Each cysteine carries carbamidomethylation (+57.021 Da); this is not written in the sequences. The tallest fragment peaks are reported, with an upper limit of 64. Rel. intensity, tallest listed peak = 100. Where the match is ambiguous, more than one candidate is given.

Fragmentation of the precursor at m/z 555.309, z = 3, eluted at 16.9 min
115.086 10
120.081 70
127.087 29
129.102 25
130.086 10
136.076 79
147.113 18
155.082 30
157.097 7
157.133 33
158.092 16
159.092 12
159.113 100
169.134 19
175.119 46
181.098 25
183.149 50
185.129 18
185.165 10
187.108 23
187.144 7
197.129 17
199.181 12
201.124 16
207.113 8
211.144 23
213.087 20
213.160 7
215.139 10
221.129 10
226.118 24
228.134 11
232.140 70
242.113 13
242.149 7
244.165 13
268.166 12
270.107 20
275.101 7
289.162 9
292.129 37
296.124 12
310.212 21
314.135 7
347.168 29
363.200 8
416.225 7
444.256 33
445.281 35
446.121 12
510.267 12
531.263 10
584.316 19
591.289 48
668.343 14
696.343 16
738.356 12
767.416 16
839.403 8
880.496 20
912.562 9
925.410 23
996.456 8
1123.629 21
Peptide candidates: {"SVSGPIGSVIVIHENR": "90%"}
Matched intensity: 19% | Bonds covered: 7 of 15 | Order not fixed by the main ion series: S1-V2, S3-I6, G7-V9, I12-E14
What each peak is: 158.092 -> y1-NH3; 159.113 -> a2; 175.119 -> y1; 187.108 -> b2; 289.162 -> y2; 668.343 -> y5; 767.416 -> y6; 880.496 -> y7; 1123.629 -> y10

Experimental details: Protease used: trypsin. Run on Q Exactive, fragmented with HCD.